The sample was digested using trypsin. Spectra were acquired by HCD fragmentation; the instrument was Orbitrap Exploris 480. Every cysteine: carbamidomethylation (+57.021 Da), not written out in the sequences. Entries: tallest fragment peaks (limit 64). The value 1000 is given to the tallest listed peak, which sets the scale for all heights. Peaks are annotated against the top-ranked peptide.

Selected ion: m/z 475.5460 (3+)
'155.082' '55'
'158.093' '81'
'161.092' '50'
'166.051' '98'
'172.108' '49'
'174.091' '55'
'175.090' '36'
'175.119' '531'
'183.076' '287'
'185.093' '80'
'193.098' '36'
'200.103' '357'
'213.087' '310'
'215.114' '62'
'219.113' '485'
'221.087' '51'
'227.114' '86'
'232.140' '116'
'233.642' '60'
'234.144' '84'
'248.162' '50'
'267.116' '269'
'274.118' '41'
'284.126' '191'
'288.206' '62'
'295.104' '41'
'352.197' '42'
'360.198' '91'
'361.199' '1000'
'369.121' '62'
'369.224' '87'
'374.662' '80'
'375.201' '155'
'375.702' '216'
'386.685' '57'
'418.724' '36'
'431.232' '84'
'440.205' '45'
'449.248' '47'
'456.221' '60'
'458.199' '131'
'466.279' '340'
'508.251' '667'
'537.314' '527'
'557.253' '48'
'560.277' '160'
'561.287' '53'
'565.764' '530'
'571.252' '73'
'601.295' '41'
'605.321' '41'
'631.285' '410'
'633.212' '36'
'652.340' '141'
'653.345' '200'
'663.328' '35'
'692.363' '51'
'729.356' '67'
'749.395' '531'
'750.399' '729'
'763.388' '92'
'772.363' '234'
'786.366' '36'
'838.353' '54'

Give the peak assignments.
mz,ion
175.119,y1
431.232,y3
560.277,y4
772.363,y6
386.685,y6++
508.251,y8++
565.764,y9++
631.285,y10++
158.093,y1-NH3
456.221,y7-NH3++
557.253,y9-NH3++
267.116,a2

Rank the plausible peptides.
YMDSRPDEQQR - 99%